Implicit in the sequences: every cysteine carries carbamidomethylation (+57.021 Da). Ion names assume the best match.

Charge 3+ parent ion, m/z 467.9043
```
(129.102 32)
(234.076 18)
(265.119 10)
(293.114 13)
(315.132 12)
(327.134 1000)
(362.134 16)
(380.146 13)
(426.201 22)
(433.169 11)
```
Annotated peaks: 129.102 is a2
Putative peptide: GVEAEFHSVDLAK, 60% / other, 40%
Observed mass: 1400.691 Da

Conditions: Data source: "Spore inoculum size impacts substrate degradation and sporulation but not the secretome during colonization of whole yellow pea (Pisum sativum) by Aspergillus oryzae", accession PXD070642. Species listed for the study: Lathyrus oleraceus and Aspergillus oryzae RIB40. Sample details: material: aqueous extract of colonized pea; time: 7 days; medium: whole yellow pea (solid-state fermentation). Proteolytic enzyme: trypsin. Recorded on Orbitrap Exploris 480.